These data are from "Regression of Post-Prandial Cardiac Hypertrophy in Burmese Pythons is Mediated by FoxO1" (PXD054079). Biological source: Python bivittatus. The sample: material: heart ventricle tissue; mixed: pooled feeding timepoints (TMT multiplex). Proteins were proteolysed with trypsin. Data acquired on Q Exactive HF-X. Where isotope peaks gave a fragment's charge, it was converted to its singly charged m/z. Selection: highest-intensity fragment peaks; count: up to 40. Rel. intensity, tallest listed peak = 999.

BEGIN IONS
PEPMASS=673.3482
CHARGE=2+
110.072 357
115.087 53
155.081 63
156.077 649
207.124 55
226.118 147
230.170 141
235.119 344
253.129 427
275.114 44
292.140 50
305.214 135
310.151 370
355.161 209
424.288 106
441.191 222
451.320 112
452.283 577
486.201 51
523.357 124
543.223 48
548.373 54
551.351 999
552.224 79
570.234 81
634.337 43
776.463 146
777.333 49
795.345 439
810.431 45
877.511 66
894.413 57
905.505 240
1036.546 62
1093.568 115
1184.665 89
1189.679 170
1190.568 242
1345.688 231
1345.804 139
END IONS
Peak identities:
ion	m/z
y1 +H	156.08
y2 +P	253.13
y3 +G	310.15
y4 +M	441.19
y5 +E	570.23
y7 +PQ	795.35
y8 +V	894.41
b1 +[TMTpro]-F	452.28
b2 +V	551.35
b4 +PQ	776.46
b5 +E	905.51
b6 +M	1036.55
b7 +G	1093.57
y2-H2O	235.12
y3-H2O	292.14
y5-H2O	552.22
y7-H2O	777.33
a1	424.29
a2	523.36
a5	877.51
precursor	1345.69
int GP	155.08
int PQ	226.12
int PQE	355.16
int PQEM	486.20
int PQEMG	543.22
H immonium	110.07
whole tag	305.21
Peptide matches:
1. [TMTpro]-FVPQEMGPH (almost certain)
Mods: a TMTpro tag on the N-terminus; Theoretical neutral mass: 1344.6821 Da; Intensity explained: 84%; Bonds covered: 7 of 8; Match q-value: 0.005